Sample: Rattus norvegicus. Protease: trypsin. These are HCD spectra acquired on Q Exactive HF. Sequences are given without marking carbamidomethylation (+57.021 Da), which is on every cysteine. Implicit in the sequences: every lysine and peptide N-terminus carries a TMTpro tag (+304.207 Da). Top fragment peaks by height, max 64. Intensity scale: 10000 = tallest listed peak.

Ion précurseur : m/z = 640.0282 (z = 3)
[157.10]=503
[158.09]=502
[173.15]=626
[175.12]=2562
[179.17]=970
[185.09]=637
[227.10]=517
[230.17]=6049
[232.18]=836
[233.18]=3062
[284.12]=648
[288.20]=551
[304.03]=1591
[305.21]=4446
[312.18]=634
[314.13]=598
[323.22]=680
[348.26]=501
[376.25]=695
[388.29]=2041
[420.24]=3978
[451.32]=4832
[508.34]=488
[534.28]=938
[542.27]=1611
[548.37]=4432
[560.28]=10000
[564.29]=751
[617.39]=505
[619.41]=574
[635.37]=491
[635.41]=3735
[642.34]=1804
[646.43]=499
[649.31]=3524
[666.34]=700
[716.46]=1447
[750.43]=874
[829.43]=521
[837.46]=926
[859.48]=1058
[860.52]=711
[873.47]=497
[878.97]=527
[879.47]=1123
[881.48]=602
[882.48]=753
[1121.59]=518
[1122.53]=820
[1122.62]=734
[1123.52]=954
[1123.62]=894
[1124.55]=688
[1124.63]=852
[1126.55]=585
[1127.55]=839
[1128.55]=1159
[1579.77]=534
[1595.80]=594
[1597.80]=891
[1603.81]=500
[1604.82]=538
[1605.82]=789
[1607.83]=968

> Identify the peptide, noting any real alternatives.
DNDKSDSPK - high

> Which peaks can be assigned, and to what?
whole tag at 305.21 | b1 at 420.24 | y1 at 451.32 | b2 at 534.28 | y2 at 548.37 | y3-H2O at 617.39 | int(DKS) at 635.37 | y3 at 635.41 | b6++ at 642.34 | b3 at 649.31 | y4 at 750.43 | y5 at 837.46

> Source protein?
Serine beta-lactamase-like protein LACTB, mitochondrial (Lactb, D3ZFJ6), residues 259 to 267.

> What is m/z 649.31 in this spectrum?
At m/z 649.31 the ion is b3, which denotes the first 3 residues (DND), charge 1+.

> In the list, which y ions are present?
y1, y2, y3, y4 and y5.

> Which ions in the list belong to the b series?
b1, b2, b3 and b6.